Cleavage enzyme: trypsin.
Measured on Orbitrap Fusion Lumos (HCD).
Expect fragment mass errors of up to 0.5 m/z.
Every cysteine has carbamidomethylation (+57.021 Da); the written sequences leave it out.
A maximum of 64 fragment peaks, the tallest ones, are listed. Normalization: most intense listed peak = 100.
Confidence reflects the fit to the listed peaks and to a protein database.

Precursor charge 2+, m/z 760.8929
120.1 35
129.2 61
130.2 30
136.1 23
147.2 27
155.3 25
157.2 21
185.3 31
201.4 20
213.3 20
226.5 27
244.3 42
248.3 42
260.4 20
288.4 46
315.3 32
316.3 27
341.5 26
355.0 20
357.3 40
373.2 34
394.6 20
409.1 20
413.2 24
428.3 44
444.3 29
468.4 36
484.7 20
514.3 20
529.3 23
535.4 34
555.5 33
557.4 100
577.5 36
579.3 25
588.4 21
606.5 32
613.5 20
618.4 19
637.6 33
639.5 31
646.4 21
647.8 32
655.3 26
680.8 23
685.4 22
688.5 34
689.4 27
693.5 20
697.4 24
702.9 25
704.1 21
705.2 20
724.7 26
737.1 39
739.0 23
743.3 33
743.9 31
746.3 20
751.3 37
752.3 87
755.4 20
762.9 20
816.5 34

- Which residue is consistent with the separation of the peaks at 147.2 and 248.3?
  A gap of 101.1 fits threonine (T), residue mass 101.0.

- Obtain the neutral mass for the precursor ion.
  1519.771 Da, calculated as (m/z − 1.00728) × 2.

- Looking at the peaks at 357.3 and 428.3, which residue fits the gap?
  A gap of 71.0 fits alanine (A), residue mass 71.0.

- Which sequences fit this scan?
  KDIAQEMVMNLTK
Assignment confidence: 99%

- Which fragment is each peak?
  {"y1": 147.2, "b2": 244.3, "y2": 248.3, "b3": 357.3, "b4": 428.3, "y5-H2O": 588.4, "y5": 606.5, "b11++": 637.6, "y11++": 639.5, "b6": 685.4, "p-H2O++": 752.3, "b7": 816.5}

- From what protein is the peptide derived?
  Cone cGMP-specific 3',5'-cyclic phosphodiesterase subunit alpha' (Pde6c, Q91ZQ1), residues 449 to 461.

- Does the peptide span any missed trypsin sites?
  Uncut after K1; total 1.